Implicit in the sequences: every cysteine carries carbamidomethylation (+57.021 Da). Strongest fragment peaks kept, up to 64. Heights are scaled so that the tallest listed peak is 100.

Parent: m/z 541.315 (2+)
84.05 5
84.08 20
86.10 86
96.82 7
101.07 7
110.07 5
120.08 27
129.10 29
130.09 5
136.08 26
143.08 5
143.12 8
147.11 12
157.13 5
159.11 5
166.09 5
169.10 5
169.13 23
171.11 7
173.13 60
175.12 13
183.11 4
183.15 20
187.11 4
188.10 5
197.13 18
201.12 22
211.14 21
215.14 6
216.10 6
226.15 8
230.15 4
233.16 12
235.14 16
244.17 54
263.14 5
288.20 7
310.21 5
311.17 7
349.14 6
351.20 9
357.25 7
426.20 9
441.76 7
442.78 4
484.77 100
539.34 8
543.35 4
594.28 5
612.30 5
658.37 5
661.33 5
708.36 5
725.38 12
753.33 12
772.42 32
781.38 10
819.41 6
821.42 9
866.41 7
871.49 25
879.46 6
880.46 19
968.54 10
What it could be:
- LPVNDSVLPK [99%]
PTMs: none | Chemical formula: C49H84N12O15 | Theoretical neutral mass: 1080.6179 Da | Matched intensity: 58% | Backbone bonds with an ion: 7 of 9 | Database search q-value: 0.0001 | Observed mass: 1080.615 Da
Peaks accounted for:
y1+ 147.11
y2+ 244.17
y3+ 357.25
y5+ 543.35
y7+ 772.42
y8+ 871.49
y9+ 968.54
y9++ 484.77
b2+ 211.14
b3+ 310.21
b7+ 725.38
y1-H2O+ 129.10
y1-NH3+ 130.09
y2-H2O+ 226.15
b7-NH3+ 708.36
a2+ 183.15
internal SV-CO 159.11
internal SV-H2O 169.10
internal PV-CO 169.13
internal SV 187.11
internal PV 197.13
internal PVN 311.17
internal PVND 426.20
internal PVNDSV 612.30
K-NH3 immonium 84.08
L/I immonium 86.10

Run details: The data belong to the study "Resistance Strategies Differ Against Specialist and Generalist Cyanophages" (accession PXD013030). Recorded for this sample: organism: Synechococcus; treatment: cyanophage infection. Proteolysis was carried out with trypsin. Which instrument and fragmentation? Q Exactive and HCD.